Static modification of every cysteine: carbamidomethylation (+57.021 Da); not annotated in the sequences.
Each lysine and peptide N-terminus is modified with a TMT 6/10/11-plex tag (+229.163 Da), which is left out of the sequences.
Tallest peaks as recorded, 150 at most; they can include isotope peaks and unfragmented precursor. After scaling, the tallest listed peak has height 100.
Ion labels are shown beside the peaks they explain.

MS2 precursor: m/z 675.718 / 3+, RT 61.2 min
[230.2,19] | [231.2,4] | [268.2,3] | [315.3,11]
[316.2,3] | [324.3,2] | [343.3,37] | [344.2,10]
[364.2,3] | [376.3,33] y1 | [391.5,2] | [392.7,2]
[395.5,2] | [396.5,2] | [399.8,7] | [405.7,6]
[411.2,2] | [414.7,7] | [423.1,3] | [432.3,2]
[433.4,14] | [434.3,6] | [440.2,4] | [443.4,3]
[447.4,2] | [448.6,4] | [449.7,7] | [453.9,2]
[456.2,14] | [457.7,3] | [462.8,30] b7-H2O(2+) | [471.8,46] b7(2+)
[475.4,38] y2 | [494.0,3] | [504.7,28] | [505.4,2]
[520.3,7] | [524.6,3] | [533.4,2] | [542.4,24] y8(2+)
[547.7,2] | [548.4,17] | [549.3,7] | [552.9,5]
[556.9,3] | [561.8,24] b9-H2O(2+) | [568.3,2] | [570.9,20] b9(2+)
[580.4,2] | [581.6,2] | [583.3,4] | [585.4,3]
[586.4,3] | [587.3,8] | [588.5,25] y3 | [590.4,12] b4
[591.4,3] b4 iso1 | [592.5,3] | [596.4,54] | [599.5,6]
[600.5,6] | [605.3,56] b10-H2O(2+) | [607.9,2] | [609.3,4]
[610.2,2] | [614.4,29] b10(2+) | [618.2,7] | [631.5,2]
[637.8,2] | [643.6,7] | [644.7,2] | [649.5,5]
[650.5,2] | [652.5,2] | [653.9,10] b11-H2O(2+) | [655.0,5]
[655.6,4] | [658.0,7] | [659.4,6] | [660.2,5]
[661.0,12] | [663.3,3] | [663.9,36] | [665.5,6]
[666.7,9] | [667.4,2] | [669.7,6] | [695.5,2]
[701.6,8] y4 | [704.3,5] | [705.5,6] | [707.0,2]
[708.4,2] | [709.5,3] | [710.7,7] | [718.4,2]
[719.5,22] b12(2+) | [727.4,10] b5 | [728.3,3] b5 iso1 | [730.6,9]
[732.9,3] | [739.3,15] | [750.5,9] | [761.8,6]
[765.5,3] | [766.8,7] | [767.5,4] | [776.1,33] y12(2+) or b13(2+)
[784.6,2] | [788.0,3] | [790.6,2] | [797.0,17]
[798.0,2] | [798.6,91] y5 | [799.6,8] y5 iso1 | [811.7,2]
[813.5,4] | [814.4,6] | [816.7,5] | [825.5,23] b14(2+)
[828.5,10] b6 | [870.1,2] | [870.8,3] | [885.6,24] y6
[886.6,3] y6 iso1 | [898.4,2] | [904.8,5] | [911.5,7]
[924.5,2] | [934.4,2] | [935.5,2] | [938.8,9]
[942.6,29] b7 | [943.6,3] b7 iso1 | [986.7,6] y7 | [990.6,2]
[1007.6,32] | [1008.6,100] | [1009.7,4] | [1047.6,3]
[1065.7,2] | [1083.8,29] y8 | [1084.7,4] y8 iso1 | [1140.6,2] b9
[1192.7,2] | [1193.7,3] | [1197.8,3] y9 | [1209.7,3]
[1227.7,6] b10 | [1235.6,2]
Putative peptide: TGSDHTNPTSPLLVK
ID confidence: 0.99
Formula: C83[13C]8H151N21[15N]2O28; Calculated mass: 2024.1308 Da; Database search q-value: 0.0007; Protein match: RalBP1-associated Eps domain-containing protein 1 (REPS1, Q96D71); Taxon: Homo sapiens; Order taken from the database: T1-D4

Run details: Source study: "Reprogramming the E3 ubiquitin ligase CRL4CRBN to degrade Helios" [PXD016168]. Sample: Homo sapiens. Sample details: run type: fraction series; strain: Jurkat; material: cells; health: T-cell acute lymphoblastic leukemia cell line; time: 4 hours; tmt channels: vehicle (DMSO) x3, ALV1 1 µM, ALV2 1 µM; fraction: 17. Enzyme: trypsin. The instrument was Orbitrap Fusion Lumos, and the fragmentation method was CID. Fragments were measured at unit resolution, so match them within 0.5 m/z.